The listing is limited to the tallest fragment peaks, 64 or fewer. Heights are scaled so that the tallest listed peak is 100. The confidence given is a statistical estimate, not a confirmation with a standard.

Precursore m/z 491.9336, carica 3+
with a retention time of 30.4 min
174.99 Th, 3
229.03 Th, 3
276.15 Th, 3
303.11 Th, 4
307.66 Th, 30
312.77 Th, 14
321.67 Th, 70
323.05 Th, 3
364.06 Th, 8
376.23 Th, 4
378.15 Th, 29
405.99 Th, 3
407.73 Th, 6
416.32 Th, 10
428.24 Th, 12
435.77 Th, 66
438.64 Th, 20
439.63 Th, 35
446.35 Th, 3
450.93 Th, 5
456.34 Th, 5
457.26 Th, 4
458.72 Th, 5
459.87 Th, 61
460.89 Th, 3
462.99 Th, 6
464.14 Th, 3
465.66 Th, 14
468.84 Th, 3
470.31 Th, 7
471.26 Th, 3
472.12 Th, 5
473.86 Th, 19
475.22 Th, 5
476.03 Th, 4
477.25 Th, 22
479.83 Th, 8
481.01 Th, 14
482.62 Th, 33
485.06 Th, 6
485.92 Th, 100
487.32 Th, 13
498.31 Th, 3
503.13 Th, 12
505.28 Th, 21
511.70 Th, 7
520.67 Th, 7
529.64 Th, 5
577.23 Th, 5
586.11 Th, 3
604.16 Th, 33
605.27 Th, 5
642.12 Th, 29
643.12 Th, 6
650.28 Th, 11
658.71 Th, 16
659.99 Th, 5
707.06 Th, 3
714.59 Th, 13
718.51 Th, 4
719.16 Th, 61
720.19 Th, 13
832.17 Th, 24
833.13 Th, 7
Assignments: 174.99 -> y1 +R | 503.13 -> y4 +SIQ | 604.16 -> y5 +T | 719.16 -> y6 +D | 832.17 -> y7 +L | 642.12 -> b4 | 321.67 -> b4 2+ | 378.15 -> b5 2+ +L | 435.77 -> b6 2+ +D | 529.64 -> b8 2+ +TS | 650.28 -> b10 2+ +IQ | 477.25 -> b7-H2O 2+ or a3 | 605.27 -> y5 M+1 | 643.12 -> b4 M+1 | 720.19 -> y6 M+1 | 833.13 -> y7 M+1
Best candidate: [TMT6plex]-TSSHLDTSIQR
Assignment confidence: near certain
Close rivals: nothing close
Chemical formula: C58[13C]4H105N18[15N]O22
Monoisotopic mass: 1472.7786 Da
Precursor mass error: +0.2 ppm
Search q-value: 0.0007
Species: Mus musculus
Order not fixed by the main ion series: T1-H4, I9-Q10

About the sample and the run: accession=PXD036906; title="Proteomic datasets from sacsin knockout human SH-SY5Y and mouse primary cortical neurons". Organism(s): Mus musculus. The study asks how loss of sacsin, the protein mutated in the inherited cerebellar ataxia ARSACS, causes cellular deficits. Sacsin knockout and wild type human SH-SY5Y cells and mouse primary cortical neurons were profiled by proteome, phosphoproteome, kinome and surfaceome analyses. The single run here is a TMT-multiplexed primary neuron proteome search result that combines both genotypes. Peptides were produced with trypsin as the protease. Fragmentation: CID. The fragment scans are low resolution (about ±0.5 m/z).